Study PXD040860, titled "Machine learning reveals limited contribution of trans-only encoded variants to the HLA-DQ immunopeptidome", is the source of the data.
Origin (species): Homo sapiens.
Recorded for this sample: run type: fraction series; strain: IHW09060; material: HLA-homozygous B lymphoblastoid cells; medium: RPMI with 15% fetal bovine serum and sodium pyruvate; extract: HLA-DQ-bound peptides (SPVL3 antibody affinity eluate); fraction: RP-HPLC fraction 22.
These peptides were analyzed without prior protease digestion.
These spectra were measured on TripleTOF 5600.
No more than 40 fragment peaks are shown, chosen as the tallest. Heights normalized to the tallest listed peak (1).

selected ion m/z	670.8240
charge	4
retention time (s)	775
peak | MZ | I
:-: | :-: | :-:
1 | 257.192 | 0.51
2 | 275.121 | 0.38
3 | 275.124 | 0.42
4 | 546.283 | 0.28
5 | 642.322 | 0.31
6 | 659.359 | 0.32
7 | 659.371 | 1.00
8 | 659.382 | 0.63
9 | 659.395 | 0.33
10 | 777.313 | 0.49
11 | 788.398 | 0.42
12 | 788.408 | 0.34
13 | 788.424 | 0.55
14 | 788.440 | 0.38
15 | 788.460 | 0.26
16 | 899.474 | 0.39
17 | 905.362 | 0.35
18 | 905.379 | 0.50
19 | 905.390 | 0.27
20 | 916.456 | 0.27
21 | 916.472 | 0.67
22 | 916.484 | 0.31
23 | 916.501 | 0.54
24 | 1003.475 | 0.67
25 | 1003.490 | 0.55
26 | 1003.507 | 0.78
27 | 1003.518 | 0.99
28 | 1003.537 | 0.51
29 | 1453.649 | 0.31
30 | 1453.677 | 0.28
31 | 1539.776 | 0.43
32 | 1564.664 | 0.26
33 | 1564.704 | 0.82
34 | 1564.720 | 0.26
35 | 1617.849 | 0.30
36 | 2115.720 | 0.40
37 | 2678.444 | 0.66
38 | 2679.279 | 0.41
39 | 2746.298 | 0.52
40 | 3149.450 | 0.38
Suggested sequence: HHGDQMAQKSQSTQISQELEELR [probable, 90%]
Elemental formula: C109H178N36O41S
Precursor error: -0.1 ppm
Protein match: Low affinity immunoglobulin epsilon Fc receptor (FCER2, P06734)
Location: 74-96
Taxon: Homo sapiens
Observed mass: 2679.267 Da
Order not fixed by the main ion series: G3-A7, K9-Q14, E20-R23
Labelled peaks: 275.124 = b2, 546.283 = y4, 659.371 = y5, 777.313 = b7, 788.408 = y6, 905.362 = b8, 916.472 = y7, 1003.507 = y8, 1564.704 = b14